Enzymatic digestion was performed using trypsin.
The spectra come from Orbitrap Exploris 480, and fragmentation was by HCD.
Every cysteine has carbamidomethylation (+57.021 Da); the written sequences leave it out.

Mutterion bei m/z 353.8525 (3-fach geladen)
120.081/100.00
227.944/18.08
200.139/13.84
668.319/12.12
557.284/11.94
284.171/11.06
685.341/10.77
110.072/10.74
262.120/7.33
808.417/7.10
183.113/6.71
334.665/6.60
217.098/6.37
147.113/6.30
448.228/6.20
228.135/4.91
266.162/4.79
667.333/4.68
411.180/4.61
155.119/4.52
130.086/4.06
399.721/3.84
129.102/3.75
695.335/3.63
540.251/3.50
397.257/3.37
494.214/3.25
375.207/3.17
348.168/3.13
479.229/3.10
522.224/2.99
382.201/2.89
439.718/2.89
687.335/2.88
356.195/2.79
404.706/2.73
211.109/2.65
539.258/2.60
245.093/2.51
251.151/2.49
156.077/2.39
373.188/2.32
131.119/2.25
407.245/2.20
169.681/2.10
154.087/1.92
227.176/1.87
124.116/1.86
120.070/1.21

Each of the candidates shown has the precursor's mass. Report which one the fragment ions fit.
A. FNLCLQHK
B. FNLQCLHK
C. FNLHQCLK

The answer is B. Matched ions (b and y): 6 for A, 8 for B and 5 for C.

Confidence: very strong, 99%
Matched peaks:
- 120.081: imm(F)
- 200.139: NL-CO internal
- 668.319: y(5)-NH3+
- 557.284: y(4)+
- 284.171: y(2)+
- 685.341: y(5)+
- 110.072: imm(H)
- 262.120: b(2)+
- 334.665: y(5)-NH3++
- 147.113: y(1)+
- 448.228: y(7)-NH3++
- 228.135: NL internal
- 266.162: y(2)-H2O+
- 411.180: CLH internal
- 130.086: y(1)-NH3+
- 399.721: y(6)++
- 129.102: y(1)-H2O+
- 540.251: y(4)-NH3+
- 397.257: y(3)+
- 375.207: b(3)+
- 356.195: NLQ internal
- 245.093: b(2)-NH3+
- 251.151: LH internal